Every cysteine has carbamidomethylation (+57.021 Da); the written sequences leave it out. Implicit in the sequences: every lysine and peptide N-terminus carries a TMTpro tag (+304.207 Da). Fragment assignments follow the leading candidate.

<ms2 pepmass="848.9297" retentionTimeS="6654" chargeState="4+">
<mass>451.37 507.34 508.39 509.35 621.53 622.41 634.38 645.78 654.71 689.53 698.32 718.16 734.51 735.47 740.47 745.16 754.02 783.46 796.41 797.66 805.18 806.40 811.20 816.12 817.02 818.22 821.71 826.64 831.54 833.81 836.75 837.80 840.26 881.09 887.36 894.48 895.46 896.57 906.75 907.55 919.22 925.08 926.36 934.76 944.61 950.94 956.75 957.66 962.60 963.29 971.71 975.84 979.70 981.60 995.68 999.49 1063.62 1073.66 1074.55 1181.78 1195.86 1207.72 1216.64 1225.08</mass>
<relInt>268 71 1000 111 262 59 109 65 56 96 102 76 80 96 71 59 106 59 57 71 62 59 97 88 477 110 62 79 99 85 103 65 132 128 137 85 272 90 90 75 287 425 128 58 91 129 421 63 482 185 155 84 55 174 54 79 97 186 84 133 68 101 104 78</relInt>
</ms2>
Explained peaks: y1 +K (451.37), y2 +G (508.39), y3 +L (621.53), y4 +L (734.51), y6 +PL (944.61), y15^2+ (999.49), b5 (735.47), b6 +C (895.46), b17^2+ (1073.66), b19^2+ +DT (1181.78), b20^2+ +S (1225.08), b16-H2O^2+ (971.71), y2 isotope (509.35), y3 isotope (622.41), b6 isotope (896.57)
Putative IDs:
#1 GTGSQCPTSQSESNSFWDTSPLLLGK, 90%
Mods: only the fixed ones | Precursor error: +1.3 ppm | Bond coverage: 10 of 25 | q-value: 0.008 | Observed mass: 3391.690 Da

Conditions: The analysed material came from Rattus norvegicus. Cleavage enzyme: trypsin. Data were collected with CID fragmentation on Orbitrap Fusion Lumos. Fragment m/z values are accurate only to about 0.5.